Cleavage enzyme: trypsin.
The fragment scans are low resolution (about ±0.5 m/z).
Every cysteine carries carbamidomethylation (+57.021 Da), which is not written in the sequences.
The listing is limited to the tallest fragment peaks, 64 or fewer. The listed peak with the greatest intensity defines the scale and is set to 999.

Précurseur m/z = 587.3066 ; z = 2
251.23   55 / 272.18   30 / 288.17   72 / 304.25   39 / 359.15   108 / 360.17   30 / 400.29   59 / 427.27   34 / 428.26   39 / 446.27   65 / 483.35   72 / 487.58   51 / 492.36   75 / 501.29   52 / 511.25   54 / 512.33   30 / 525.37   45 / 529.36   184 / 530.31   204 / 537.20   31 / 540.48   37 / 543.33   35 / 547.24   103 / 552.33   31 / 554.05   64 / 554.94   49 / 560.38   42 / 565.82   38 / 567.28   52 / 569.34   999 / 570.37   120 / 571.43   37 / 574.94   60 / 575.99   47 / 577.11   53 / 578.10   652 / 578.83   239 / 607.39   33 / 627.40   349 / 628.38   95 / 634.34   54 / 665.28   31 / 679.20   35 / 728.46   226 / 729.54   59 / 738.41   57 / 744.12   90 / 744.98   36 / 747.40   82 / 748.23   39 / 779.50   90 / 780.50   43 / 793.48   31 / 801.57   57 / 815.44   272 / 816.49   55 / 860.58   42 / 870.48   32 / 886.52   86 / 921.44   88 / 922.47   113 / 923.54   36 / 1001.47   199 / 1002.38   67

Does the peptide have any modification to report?
None.

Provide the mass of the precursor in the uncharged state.
1172.599 Da. Working: subtract the proton mass 1.00728 from the m/z, then multiply by 2.

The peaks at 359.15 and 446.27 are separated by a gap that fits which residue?
The spacing of 87.12 matches serine (S), whose residue mass is 87.03.

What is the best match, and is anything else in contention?
TADASTPLIER (high, 99%)

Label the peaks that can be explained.
p-H2O++ = 578.10; y5 = 627.40; y7 = 815.44; y6 = 728.46; y4 = 530.31; y9 = 1001.47; b6-H2O = 529.36; b4 = 359.15; b6 = 547.24; y5 13C = 628.38; y8 = 886.52; b3 = 288.17; y9 13C = 1002.38; b5 = 446.27; y3-NH3 = 400.29; y6 13C = 729.54; y7 13C = 816.49; y9++ = 501.29; b5-H2O = 428.26; y2 = 304.25; b9 = 870.48; b4 13C = 360.17

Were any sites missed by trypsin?
No.

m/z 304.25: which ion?
The peak at m/z 304.25 is the ion y2, which here means the last 2 residues (ER), charge 1+.